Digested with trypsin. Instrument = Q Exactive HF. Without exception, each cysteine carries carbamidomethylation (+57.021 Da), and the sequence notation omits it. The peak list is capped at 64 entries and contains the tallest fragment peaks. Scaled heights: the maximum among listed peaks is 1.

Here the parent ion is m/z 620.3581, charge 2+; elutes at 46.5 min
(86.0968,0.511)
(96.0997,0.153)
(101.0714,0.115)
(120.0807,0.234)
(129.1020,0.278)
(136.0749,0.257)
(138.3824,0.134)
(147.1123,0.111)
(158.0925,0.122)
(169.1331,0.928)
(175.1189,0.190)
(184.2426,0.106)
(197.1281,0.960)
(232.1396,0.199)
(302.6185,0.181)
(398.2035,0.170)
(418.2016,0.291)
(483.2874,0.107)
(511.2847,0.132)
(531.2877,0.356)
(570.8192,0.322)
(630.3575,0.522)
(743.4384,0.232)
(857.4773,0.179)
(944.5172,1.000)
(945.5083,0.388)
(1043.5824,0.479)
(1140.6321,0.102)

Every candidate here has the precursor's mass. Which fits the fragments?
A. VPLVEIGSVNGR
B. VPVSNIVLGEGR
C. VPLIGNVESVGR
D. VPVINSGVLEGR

VPVSNIVLGEGR, choice B. Matches (b and y ions) = 6 for A, 12 for B, 6 for C and 8 for D.

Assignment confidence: 99%
Identified fragments:
944.5172 y9
197.1281 b2
169.1331 a2
630.3575 y6
86.0968 immonium L/I
1043.5824 y10
531.2877 y5
570.8192 y11^2
418.2016 y4
743.4384 y7
232.1396 y2
175.1189 y1
857.4773 y8
398.2035 internal-PVSN
511.2847 internal-PVSNI
158.0925 y1-17
1140.6321 y11